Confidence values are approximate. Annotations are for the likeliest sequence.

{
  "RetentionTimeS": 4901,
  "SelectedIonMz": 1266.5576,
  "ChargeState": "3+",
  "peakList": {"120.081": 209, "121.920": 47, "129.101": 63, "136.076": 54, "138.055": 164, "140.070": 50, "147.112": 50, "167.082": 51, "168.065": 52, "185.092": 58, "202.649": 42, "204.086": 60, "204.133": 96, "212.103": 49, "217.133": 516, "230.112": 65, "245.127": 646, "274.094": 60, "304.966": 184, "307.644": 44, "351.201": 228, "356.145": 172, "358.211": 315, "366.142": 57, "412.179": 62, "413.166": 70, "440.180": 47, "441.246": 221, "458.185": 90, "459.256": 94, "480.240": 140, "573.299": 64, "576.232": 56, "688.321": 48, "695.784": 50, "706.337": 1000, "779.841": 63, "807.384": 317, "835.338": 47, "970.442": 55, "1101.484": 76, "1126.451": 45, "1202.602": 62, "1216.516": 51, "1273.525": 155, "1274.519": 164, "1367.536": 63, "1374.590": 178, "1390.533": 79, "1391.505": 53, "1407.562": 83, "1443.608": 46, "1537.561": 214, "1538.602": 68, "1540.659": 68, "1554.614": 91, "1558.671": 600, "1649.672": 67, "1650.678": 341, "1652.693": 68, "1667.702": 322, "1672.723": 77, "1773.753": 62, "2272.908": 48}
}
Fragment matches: 147.112 (y1) | 204.133 (y2) | 351.201 (y3) | 480.240 (y4) | 706.337 (y6) | 807.384 (y7) | 970.442 (y8) | 1101.484 (y9) | 1216.516 (y10) | 1273.525 (y11) | 1374.590 (y12) | 1558.671 (y14) | 779.841 (y14(2+)) | 1672.723 (y15) | 1773.753 (y16) | 230.112 (b2) | 1407.562 (b12) | 1554.614 (b13) | 1667.702 (b14) | 129.101 (y1-H2O) | 688.321 (y6-H2O) | 1443.608 (y13-H2O) | 1540.659 (y14-H2O) | 212.103 (b2-H2O) | 412.179 (b4-H2O) | 413.166 (b4-NH3) | 576.232 (b5-NH3) | 835.338 (b7-NH3) | 1274.519 (b11-H2O) | 1390.533 (b12-NH3) | 1537.561 (b13-NH3) | 1649.672 (b14-H2O) | 1650.678 (b14-NH3) | 167.082 (PS-H2O internal) | 185.092 (PS internal) | 217.133 (PF-CO internal) | 245.127 (PF internal) | 356.145 (PEE internal) | 358.211 (FLP internal) | 458.185 (PSTGD internal) | 459.256 (PFLT internal) | 573.299 (PFLTN internal) | 120.081 (imm(F)) | 136.076 (imm(Y))
Call: QTAEYMQTHSDDFLPFLTNPSTGDMYTPEEFGK [99%]
Modifications: none
Monoisotopic mass: 3796.6549 Da
Share of listed intensity explained: 83%
Backbone bonds with an ion: 18 of 32
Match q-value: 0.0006
Protein match: Deubiquitinase OTUD6B (Otud6b, Q8K2H2)

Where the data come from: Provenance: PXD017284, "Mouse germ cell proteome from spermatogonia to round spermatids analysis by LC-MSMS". The specimen is from Mus musculus. Conditions of this sample: material: male germ cells; fraction: fraction 2. Protease: trypsin. The mass spectrometer used was Q Exactive HF, with HCD as the fragmentation method.